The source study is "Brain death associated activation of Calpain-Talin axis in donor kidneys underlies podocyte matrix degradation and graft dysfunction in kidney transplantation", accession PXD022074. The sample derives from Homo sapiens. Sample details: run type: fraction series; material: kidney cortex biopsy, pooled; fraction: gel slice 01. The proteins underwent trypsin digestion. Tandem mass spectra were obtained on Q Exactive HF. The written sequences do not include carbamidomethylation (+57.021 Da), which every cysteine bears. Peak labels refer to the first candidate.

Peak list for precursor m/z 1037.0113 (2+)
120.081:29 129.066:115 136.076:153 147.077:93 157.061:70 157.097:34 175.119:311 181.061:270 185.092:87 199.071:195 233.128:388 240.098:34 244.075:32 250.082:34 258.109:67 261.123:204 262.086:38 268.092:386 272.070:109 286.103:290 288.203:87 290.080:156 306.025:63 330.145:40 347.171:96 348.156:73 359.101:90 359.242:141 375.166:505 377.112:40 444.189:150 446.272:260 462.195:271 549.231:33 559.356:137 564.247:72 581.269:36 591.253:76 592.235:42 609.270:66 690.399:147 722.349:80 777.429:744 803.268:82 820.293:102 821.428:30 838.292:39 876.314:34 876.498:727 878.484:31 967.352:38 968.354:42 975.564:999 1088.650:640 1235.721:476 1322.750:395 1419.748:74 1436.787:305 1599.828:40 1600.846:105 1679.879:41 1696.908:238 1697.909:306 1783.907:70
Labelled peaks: 175.12 y1+, 288.20 y2+, 359.24 y3+, 446.27 y4+, 559.36 y5+, 690.40 y6+, 777.43 y7+, 876.50 y8+, 975.56 y9+, 1088.65 y10+, 1235.72 y11+, 1322.75 y12+, 1436.79 y13+, 1696.91 y15+, 290.08 b2+, 377.11 b3+, 1679.88 y15-NH3+, 272.07 b2-H2O+, 359.10 b3-H2O+, 820.29 b7-H2O+, 967.35 b8-H2O+, 968.35 b8-NH3+, 262.09 a2+, 157.10 internal SP-CO, 185.09 internal SP, 233.13 internal PY-CO, 261.12 internal PY, 330.15 internal SPY-H2O, 348.16 internal SPY, 375.17 internal PYN, 462.20 internal SPYN, 609.27 internal PYNSF, 722.35 internal PYNSFI, 120.08 imm F, 136.08 imm Y, 1697.91 y15+ isotope
Top hit: (ac)-SCSPYNSFIVVSMLSAIR (prob. 85%)
Molecular formula: C91H145N23O28S2 | Monoisotopic mass: 2072.0071 Da | Error: +0.5 ppm | Share of listed intensity explained: 76% | Backbone bonds with an ion: 15 of 17 | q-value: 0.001 | Species: Homo sapiens